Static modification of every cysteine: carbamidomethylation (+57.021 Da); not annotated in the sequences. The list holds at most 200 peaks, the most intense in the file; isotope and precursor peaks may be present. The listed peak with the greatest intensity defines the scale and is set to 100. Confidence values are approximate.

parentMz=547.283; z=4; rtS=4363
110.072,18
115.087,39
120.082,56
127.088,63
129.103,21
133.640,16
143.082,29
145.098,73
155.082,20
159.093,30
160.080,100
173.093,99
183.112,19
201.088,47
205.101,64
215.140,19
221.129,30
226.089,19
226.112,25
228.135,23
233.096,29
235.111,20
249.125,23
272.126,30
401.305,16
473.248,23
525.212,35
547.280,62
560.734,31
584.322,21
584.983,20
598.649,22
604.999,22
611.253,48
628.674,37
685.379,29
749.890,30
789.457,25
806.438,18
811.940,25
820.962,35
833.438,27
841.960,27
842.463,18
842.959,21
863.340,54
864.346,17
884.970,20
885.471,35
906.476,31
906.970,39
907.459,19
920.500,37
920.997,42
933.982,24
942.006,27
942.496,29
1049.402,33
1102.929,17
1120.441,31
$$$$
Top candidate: unassigned
Precursor neutral mass: 2185.103 Da

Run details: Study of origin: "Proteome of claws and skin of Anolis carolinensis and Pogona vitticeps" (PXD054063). Organisms in this study: Anolis carolinensis and Pogona vitticeps. The sample: material: back skin. Digest: trypsin. These are HCD spectra acquired on Orbitrap Exploris 480.